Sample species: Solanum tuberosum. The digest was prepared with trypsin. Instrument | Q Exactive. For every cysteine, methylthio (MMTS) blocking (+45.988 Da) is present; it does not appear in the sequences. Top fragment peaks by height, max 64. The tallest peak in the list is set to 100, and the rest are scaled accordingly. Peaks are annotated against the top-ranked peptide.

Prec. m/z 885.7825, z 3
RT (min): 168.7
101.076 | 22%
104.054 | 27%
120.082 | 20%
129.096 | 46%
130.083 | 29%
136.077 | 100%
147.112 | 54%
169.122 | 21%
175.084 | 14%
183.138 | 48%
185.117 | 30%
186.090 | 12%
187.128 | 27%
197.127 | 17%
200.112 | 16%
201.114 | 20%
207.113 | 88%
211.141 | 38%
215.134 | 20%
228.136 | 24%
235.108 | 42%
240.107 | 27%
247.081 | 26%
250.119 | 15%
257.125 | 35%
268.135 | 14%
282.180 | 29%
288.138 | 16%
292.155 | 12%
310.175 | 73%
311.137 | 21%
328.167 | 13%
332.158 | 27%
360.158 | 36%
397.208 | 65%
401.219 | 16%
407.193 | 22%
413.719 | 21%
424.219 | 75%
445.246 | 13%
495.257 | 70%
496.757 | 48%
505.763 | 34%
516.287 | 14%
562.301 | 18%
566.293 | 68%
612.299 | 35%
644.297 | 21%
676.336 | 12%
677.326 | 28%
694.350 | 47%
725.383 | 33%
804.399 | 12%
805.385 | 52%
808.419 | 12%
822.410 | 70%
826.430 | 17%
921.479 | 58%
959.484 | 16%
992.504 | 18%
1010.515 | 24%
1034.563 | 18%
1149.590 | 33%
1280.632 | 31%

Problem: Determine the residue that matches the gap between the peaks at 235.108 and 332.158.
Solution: Spacing 97.050 -> proline (P), residue mass 97.053.

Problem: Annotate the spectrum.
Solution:
136.077	imm Y
207.113	a2
424.219	y3
310.175	y2
495.257	y4
822.410	y7
566.293	y5
397.208	internal PLAD
921.479	y8
147.112	y1
805.385	y7-NH3
694.350	y6
235.108	b2
360.158	internal IMD
612.299	internal PLADSQ
257.125	internal QQ
1149.590	y10
1280.632	y11
282.180	internal PLA
677.326	y6-NH3
332.158	b3
104.054	imm M
228.136	internal VQ
407.193	y3-NH3
1034.563	y9
959.484	b9
516.287	b5
445.246	b4

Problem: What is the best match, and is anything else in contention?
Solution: AYPLADSQLTTTIMDLVQQAANYK
Certainty: 0.99

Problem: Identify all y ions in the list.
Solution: y1, y2, y3, y4, y5, y6, y7, y8, y9, y10 and y11.

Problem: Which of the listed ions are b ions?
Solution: b2, b3, b4, b5 and b9.

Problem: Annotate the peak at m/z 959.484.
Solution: mz=959.484; ion=b9; description=the first 9 residues (AYPLADSQL), charge 1+